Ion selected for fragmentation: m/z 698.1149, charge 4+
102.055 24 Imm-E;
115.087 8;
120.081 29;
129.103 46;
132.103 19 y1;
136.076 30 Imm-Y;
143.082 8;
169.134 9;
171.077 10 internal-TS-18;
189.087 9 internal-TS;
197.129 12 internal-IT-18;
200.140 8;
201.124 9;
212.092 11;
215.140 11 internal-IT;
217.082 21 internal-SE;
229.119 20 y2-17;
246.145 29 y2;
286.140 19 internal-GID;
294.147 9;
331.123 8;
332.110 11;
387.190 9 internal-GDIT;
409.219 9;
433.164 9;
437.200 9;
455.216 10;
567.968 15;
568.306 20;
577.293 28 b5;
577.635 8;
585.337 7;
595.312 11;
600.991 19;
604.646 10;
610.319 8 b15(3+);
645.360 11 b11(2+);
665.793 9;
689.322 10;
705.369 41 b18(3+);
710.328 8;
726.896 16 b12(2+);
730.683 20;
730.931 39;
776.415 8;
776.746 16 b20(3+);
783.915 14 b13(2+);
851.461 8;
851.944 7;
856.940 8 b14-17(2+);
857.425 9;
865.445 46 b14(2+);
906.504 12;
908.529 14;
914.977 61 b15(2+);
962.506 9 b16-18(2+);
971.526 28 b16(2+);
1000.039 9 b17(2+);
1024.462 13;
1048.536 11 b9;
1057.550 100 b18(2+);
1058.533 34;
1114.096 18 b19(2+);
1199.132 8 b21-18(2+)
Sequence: KYGIDKDIDKLYNYVIGDITSENI (0.99)
Modifications: none; Elemental formula: C126H197N29O42; Precursor error: +4.8 ppm; Intensity explained: 58%; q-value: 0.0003; Source protein: non-specific serine/threonine protein kinase (MMP0004, Q6M1B2); Location: 275-298; Species: Methanococcus maripaludis

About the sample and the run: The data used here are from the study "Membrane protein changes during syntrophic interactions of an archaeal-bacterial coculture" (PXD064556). Species in the dataset: Nitratidesulfovibrio vulgaris str. Hildenborough and Methanococcus maripaludis S2. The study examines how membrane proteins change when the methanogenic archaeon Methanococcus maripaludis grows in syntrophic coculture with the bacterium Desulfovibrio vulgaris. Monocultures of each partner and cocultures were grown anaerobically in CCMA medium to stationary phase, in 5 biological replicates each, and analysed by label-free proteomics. The sample: treatment: monoculture; material: whole cells; medium: CCMA medium, anaerobic, 37 °C; time: stationary phase. The digesting enzyme was trypsin. Spectra were acquired by HCD fragmentation; the instrument was Orbitrap Exploris 480.